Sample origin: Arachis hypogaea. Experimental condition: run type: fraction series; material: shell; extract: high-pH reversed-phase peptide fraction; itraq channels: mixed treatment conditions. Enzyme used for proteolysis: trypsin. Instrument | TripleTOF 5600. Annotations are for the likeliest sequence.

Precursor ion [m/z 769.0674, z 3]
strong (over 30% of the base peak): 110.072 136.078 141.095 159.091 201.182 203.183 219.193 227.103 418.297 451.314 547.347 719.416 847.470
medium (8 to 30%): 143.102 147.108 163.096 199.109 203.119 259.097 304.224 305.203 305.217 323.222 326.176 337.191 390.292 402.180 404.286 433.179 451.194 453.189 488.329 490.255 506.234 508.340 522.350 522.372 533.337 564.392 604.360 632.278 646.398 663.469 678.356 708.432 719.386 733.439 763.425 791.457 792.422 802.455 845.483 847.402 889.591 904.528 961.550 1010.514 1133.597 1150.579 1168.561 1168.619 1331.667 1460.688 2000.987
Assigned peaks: 451.31 -> y1; 522.35 -> y2; 708.43 -> y3; 845.48 -> y4; 418.30 -> b1; 604.36 -> b2; 719.42 -> b3; 847.47 -> b4; 1010.51 -> b5; 1331.67 -> b8; 1460.69 -> b9; 1150.58 -> b7-H2O; 390.29 -> a1; 110.07 -> Imm-H; 136.08 -> Imm-Y; 159.09 -> Imm-W
Suggested sequence: [iTRAQ8plex]-LWDQYSAYEHWAK[iTRAQ8plex] (very strong, 99%)
PTMs: an iTRAQ 8-plex tag on the N-terminus and an iTRAQ 8-plex tag on K13; Precursor mass error: +0.6 ppm; Observed mass: 2304.180 Da